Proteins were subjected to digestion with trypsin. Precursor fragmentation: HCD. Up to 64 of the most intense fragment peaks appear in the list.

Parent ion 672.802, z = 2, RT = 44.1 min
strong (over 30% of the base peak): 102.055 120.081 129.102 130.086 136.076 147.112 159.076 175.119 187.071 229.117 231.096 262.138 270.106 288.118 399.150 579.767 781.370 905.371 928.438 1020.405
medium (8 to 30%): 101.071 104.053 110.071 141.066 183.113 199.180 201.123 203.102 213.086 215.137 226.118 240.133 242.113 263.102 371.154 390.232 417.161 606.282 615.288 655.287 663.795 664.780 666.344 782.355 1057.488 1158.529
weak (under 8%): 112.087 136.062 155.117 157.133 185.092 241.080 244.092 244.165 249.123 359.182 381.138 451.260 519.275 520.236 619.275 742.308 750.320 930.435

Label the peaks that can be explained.
y1 147.112, y2 262.138, y3 390.232, y4 519.275, y5 666.344, y6 781.370, y7 928.438, y8 1057.488, y9 1158.529, y9(2+) 579.767, y10(2+) 615.288, b2 187.071, b3 288.118, b4 417.161, y1-18 129.102, y1-17 130.086, y8-18(2+) 520.236, y10-18(2+) 606.282, b3-18 270.106, b4-18 399.150, a2 159.076, precursor-18(2+) 663.795, internal TE-28 203.102, internal TE-18 213.086, internal TE 231.096, internal FD 263.102, immonium E 102.055, immonium F 120.081

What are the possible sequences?
N[Deamidated]ATEFDFEKDK
Chance of being right: 99%
Not ruled out: none found

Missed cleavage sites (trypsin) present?
The count is 1, after K9.